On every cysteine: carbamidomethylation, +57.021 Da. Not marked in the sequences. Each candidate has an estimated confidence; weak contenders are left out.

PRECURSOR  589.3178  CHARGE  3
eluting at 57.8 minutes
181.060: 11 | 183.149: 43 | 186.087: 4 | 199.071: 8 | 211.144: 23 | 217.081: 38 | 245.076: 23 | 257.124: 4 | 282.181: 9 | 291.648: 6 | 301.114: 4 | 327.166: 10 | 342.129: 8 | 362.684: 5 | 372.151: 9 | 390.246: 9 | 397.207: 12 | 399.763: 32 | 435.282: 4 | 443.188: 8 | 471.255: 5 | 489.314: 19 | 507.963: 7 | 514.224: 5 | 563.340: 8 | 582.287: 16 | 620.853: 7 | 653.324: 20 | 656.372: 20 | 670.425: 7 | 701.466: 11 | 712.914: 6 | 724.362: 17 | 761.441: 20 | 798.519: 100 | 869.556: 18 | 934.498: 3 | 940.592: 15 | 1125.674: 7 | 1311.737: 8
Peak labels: [(183.149, "int. PI-CO"), (186.087, "int. GQ"), (211.144, "int. PI"), (217.081, "a(2)"), (245.076, "b(2)"), (257.124, "int. GQA"), (282.181, "int. PIA"), (301.114, "int. N[+0.9840]GQ"), (342.129, "b(3)"), (372.151, "int. AN[+0.9840]GQ"), (390.246, "y(3)"), (397.207, "int. PIAN[+0.9840]"), (399.763, "y(7)++"), (435.282, "y(8)++"), (489.314, "y(4)"), (507.963, "y(15)+++"), (563.340, "y(11)++"), (582.287, "int. PIAN[+0.9840]GQ"), (620.853, "y(12)++"), (656.372, "y(13)++"), (701.466, "y(6)"), (712.914, "y(14)++"), (761.441, "y(15)++"), (798.519, "y(7)"), (869.556, "y(8)"), (940.592, "y(9)"), (1125.674, "y(11)"), (1311.737, "y(13)")]
First choice: DEPIAN[+0.9840]GQAAPIVVSRK (0.99)
Formula: C76H128N22O26
Precursor mass error: -3.1 ppm
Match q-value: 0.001
Protein match: Venom dipeptidyl peptidase 4 (LOC113501552, A0A7E5WD01)
Taxon: Trichoplusia ni
Observed mass: 1764.932 Da

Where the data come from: The sample was sourced from Trichoplusia ni. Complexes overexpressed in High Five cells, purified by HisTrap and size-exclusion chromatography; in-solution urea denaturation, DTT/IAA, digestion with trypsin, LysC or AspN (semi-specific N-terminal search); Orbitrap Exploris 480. Digestion was done with trypsin. Data were collected with HCD fragmentation on Orbitrap Exploris 480.